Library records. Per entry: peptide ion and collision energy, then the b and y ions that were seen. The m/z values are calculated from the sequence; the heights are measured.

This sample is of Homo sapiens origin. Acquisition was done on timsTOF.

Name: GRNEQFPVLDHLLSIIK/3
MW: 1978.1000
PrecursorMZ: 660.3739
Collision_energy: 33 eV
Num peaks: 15
373.281 47 y3
412.274 15 y7^2
585.274 51 b5
624.390 69 y11^2
647.320 63 b11^2
686.481 16 y6
732.342 100 b6
803.920 46 b14^2
860.462 50 b15^2
917.005 57 b16^2
928.464 34 b8
938.567 72 y8
1051.651 19 y9
1156.575 33 b10
1247.772 33 y11

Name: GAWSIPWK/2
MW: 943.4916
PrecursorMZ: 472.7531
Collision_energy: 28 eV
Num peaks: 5
333.192 48 y2
430.245 100 y3
543.329 94 y4
630.361 10 y5
816.440 29 y6

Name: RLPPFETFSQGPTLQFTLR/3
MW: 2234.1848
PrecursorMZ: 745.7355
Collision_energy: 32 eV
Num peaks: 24
389.251 33 y3
421.232 71 b7^2
488.285 100 y8^2
516.795 67 y9^2
536.319 55 y4
538.282 71 b9^2
580.825 68 y10^2
611.366 58 b5
630.822 53 b11^2
664.378 65 y5
697.875 52 y12^2
740.409 61 b6
777.462 66 y6
786.414 19 b14^2
841.457 53 b7
878.509 39 y7
975.562 33 y8
983.507 67 y17^2
988.525 20 b8
1032.584 42 y9
1075.557 8 b9
1160.642 8 y10
1203.616 34 b10
1247.674 29 y11

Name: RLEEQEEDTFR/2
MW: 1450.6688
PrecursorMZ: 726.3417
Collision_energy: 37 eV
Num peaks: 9
423.235 50 y3
528.278 48 b4
656.336 100 b5
667.305 38 y5
785.379 44 b6
1029.448 66 b8
1053.448 18 y8
1130.496 26 b9
1277.564 50 b10

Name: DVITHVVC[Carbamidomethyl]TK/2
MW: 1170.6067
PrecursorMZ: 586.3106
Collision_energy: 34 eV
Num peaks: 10
408.191 37 y3
507.260 100 y4
566.293 16 b5
606.328 41 y5
665.362 55 b6
743.387 84 y6
764.430 16 b7
844.435 74 y7
924.461 27 b8
957.519 18 y8

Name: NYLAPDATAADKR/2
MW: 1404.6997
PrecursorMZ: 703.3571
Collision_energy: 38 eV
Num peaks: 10
278.114 100 b2
391.198 100 b3
462.235 62 b4
489.278 11 y4
661.363 41 y6
732.400 44 y7
847.427 54 y8
944.480 69 y9
1015.517 54 y10
1128.601 40 y11